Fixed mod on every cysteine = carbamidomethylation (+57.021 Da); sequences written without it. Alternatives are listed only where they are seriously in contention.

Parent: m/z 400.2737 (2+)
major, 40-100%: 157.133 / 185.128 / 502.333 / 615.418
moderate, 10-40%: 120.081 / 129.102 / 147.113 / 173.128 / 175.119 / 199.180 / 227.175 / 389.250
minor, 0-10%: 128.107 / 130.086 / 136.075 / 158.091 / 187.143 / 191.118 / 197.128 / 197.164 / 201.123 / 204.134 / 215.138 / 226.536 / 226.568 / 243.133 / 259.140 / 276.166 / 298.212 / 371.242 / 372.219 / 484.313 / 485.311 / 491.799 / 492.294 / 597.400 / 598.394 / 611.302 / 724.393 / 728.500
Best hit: AILLLTR (0.99)
Mods: none | Theoretical neutral mass: 798.5327 Da | Bonds covered: 6 of 6 | Protein's organism: Fervidobacterium pennivorans | Neutral mass: 798.533 Da | Stretches of unproven order: none
What each peak is:
157.13: a2
158.09: y1-NH3
175.12: y1
185.13: b2
187.14: internal-LT-CO
197.13: internal-LT-H2O
199.18: internal-IL-CO
215.14: internal-LT
227.18: internal-IL
259.14: y2-NH3
276.17: y2
298.21: b3
371.24: y3-H2O
389.25: y3
485.31: y4-NH3
502.33: y4
598.39: y5-NH3
615.42: y5
728.50: y6

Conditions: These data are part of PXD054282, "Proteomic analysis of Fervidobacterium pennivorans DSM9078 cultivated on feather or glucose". Sampled organism(s): Fervidobacterium pennivorans DSM 9078. Recorded for this sample: strain: DSM 9078; genome: CP003260. Digestion protease: trypsin. MS instrument: Orbitrap Exploris 480.